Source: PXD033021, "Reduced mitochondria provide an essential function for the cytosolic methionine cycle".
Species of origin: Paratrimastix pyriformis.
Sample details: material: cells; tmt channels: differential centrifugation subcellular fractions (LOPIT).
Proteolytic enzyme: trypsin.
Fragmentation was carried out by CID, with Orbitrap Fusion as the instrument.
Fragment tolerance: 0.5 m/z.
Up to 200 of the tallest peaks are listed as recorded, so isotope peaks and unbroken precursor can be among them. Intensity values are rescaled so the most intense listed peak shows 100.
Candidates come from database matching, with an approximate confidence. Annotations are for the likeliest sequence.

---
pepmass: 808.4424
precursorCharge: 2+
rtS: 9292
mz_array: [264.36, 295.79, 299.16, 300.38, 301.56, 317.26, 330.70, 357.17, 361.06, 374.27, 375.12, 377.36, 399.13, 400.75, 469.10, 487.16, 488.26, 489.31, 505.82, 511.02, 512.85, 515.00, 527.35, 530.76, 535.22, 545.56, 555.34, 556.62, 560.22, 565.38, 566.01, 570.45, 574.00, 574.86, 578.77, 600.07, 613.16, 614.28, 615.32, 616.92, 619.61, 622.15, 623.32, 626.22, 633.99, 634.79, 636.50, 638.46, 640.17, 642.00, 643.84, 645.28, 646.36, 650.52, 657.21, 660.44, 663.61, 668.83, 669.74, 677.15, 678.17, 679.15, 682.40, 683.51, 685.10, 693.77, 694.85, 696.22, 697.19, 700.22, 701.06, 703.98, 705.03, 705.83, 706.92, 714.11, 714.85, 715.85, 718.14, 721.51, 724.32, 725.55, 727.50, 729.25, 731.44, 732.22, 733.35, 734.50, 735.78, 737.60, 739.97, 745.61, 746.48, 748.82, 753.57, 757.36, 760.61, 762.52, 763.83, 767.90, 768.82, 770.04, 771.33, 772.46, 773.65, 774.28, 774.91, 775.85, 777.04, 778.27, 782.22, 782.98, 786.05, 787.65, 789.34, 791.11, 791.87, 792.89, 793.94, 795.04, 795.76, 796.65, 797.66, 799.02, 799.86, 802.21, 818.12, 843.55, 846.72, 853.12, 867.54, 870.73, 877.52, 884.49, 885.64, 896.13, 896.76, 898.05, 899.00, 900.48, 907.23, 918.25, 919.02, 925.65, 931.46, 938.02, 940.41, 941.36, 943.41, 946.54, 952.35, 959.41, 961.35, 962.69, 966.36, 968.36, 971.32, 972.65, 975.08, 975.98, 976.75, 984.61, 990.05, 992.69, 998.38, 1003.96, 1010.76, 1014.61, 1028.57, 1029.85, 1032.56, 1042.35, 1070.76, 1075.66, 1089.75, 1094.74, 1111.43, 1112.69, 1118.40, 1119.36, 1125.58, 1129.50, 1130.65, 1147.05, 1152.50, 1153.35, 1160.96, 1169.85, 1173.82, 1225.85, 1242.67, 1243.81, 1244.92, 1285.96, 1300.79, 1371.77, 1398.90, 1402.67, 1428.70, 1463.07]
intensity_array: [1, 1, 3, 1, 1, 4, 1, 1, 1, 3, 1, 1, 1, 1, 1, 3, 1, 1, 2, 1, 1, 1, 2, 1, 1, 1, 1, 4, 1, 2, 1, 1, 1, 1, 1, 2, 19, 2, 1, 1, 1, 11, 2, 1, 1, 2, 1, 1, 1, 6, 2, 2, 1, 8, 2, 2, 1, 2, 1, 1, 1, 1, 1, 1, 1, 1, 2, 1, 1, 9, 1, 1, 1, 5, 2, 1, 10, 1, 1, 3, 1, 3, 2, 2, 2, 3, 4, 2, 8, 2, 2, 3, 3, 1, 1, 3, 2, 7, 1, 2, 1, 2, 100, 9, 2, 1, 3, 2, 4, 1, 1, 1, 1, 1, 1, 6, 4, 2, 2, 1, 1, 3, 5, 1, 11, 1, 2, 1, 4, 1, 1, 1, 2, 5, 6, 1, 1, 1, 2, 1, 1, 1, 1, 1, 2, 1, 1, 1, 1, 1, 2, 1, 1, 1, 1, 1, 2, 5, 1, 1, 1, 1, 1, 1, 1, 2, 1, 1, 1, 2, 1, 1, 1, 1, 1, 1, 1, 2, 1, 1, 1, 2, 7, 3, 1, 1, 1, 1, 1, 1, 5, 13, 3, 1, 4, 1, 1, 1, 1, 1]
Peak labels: 374.27 = y4, 487.16 = y5, 645.28 = y7, 771.33 = b5, 884.49 = b6, 1129.50 = b9, 1242.67 = b10, 299.16 = y3-H2O, 488.26 = y5 isotope, 772.46 = b5 isotope
Ranked matches:
- (+229.16)-SPLDELSGTIGQIG (confidence 99%)
PTMs: a TMT 6/10/11-plex tag on the N-terminus | Elemental formula: C67[13C]4H119N16[15N]O25 | Calculated monoisotopic mass: 1614.8668 Da | Mass error: +2.2 ppm | Intensity explained: 26% | Bonds covered: 5 of 13 | Source protein: Protein YIF1 (PAPYR_3944, A0ABQ8UNL5) | Protein positions: 44-57 | Protein's organism: Paratrimastix pyriformis